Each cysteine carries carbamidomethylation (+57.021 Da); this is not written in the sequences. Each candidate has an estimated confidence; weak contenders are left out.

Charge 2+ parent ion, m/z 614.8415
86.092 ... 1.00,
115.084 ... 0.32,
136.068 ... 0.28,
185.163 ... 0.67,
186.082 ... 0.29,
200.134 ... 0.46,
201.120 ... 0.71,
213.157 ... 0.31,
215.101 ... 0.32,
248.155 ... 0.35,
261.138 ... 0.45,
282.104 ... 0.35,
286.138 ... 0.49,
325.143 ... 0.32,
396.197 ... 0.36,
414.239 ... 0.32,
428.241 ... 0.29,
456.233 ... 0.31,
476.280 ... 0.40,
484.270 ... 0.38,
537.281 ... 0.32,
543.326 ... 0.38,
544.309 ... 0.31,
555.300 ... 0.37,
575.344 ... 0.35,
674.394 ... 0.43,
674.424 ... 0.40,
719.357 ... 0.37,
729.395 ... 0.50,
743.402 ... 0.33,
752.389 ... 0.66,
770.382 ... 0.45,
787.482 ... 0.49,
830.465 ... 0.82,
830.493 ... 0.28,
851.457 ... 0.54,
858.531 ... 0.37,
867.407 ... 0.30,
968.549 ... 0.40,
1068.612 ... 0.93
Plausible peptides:
- VDAIGLELVDGK (90%)
Modified residues: none | Calculated monoisotopic mass: 1227.6711 Da | Explained intensity: 9% | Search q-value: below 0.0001 | Order not fixed by the main ion series: V1-D2, G5-K12
Assigned peaks:
86.092 ... 1.00 "n/a",
115.084 ... 0.32 "n/a",
136.068 ... 0.28 "n/a",
185.163 ... 0.67 "n/a",
186.082 ... 0.29 "n/a",
200.134 ... 0.46 "n/a",
201.120 ... 0.71 "n/a",
213.157 ... 0.31 "n/a",
215.101 ... 0.32 "b(2)",
248.155 ... 0.35 "n/a",
261.138 ... 0.45 "n/a",
282.104 ... 0.35 "n/a",
286.138 ... 0.49 "b(3)",
325.143 ... 0.32 "n/a",
396.197 ... 0.36 "n/a",
414.239 ... 0.32 "n/a",
428.241 ... 0.29 "n/a",
456.233 ... 0.31 "n/a",
476.280 ... 0.40 "n/a",
484.270 ... 0.38 "n/a",
537.281 ... 0.32 "n/a",
543.326 ... 0.38 "n/a",
544.309 ... 0.31 "n/a",
555.300 ... 0.37 "n/a",
575.344 ... 0.35 "n/a",
674.394 ... 0.43 "n/a",
674.424 ... 0.40 "n/a",
719.357 ... 0.37 "n/a",
729.395 ... 0.50 "n/a",
743.402 ... 0.33 "n/a",
752.389 ... 0.66 "n/a",
770.382 ... 0.45 "n/a",
787.482 ... 0.49 "n/a",
830.465 ... 0.82 "y(8)",
830.493 ... 0.28 "n/a",
851.457 ... 0.54 "n/a",
858.531 ... 0.37 "n/a",
867.407 ... 0.30 "n/a",
968.549 ... 0.40 "n/a",
1068.612 ... 0.93 "n/a"

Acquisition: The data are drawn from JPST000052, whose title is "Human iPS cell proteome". Biological source: Homo sapiens. Sample conditions: strain: 201B7 (induced pluripotent stem cell line); material: cells. Proteins were proteolysed with trypsin. Tandem mass spectra were obtained on TripleTOF 5600.